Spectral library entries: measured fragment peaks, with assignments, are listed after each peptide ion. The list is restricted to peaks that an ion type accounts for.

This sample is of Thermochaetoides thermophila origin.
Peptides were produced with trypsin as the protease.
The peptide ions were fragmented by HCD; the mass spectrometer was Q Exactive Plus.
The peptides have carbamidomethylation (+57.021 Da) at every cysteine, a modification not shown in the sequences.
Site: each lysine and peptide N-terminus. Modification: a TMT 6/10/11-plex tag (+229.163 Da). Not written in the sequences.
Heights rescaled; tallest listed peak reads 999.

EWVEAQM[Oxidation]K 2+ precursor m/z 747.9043
[230.170, 115] (whole tag)
[331.216, 31] (a1+)
[359.212, 70] (b1+)
[376.274, 44] (y1+)
[459.311, 28] (y2-CH4SO+)
[517.296, 19] (a2+)
[545.291, 55] (b2+)
[587.371, 23] (y3-CH4SO+)
[644.359, 48] (b3+)
[658.407, 43] (y4-CH4SO+)
[715.904, 999] (parent-CH4SO++)
[722.407, 21] (y4+)
[773.401, 80] (b4+)
[787.450, 49] (y5-CH4SO+)
[844.437, 41] (b5+)
[851.448, 20] (y5+)
[886.515, 36] (y6-CH4SO+)
[944.500, 19] (a6+)
[972.499, 44] (b6+)
[1072.595, 54] (y7-CH4SO+)
[1136.593, 17] (y7+)
Probability correct: 0.99

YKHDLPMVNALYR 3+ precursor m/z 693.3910
[110.071, 71] (imm. H)
[136.075, 72] (imm. Y)
[175.119, 170] (y1+)
[230.170, 296] (whole tag)
[444.279, 56] (b3++)
[501.791, 999] (b4++)
[558.333, 292] (b5++)
[636.346, 58] (y5+)
[672.380, 122] (b7++)
[687.722, 69] (parent-NH3+++)
[721.914, 67] (b8++)
[778.935, 130] (b9++)
[814.456, 133] (b10++)
[866.454, 65] (y7+)
[963.513, 641] (y8+)
[1076.590, 341] (y9+)
[1191.616, 68] (y10+)
[1328.674, 54] (y11+)
Probability correct: 0.99